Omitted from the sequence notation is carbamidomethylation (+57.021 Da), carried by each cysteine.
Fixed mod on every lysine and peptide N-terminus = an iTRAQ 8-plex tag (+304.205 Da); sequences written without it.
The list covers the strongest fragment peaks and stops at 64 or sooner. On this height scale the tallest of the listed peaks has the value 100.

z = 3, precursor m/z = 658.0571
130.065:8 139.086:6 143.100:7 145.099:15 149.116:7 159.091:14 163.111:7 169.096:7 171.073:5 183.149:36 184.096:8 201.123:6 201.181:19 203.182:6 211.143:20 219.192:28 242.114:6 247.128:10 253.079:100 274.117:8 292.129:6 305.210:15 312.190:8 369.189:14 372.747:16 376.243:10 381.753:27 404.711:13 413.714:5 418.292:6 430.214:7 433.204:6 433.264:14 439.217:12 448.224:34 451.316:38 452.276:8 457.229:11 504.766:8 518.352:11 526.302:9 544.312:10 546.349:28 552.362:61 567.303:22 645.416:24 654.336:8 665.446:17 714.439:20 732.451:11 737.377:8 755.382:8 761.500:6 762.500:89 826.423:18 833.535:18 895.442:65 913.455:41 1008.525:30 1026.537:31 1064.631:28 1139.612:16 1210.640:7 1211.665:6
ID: FDSTASLLAPLTK [99%]
Mods: only the fixed ones | Chemical formula: C76[13C]14H150N20[15N]2O26 | Precursor error: -0.4 ppm | Share of listed intensity explained: 53% | Backbone bonds with an ion: 12 of 12 | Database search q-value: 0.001 | Protein: Calcium-activated chloride channel regulator-1-like protein (A0A7U3TPT3) | Location: 374-386 | Order not fixed by the main ion series: none
Fragment ions:
130.065 8 unknown
139.086 6 unknown
143.100 7 unknown
145.099 15 unknown
149.116 7 unknown
159.091 14 unknown
163.111 7 unknown
169.096 7 int(AP)
171.073 5 unknown
183.149 36 int(PL-CO)
184.096 8 unknown
201.123 6 int(SL)
201.181 19 unknown
203.182 6 unknown
211.143 20 int(PL)
219.192 28 unknown
242.114 6 unknown
247.128 10 unknown
253.079 100 unknown
274.117 8 unknown
292.129 6 unknown
305.210 15 tag ion
312.190 8 int(PLT)
369.189 14 unknown
372.747 16 y4-H2O++
376.243 10 unknown
381.753 27 y4++
404.711 13 unknown
413.714 5 unknown
418.292 6 unknown
430.214 7 unknown
433.204 6 unknown
433.264 14 unknown
439.217 12 unknown
448.224 34 unknown
451.316 38 y1
452.276 8 b1
457.229 11 unknown
504.766 8 unknown
518.352 11 unknown
526.302 9 unknown
544.312 10 unknown
546.349 28 unknown
552.362 61 y2
567.303 22 b2
645.416 24 unknown
654.336 8 b3
665.446 17 y3
714.439 20 unknown
732.451 11 unknown
737.377 8 b4-H2O
755.382 8 b4
761.500 6 unknown
762.500 89 y4
826.423 18 b5
833.535 18 y5
895.442 65 b6-H2O
913.455 41 b6
1008.525 30 b7-H2O
1026.537 31 b7
1064.631 28 unknown
1139.612 16 b8
1210.640 7 b9
1211.665 6 unknown

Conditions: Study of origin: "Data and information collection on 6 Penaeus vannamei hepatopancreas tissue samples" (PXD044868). The analysed material came from Penaeus vannamei. The sample: material: hepatopancreas; treatment: white spot syndrome virus infection; time: 12 h post infection. Cleaved with trypsin. The instrument was Q Exactive HF.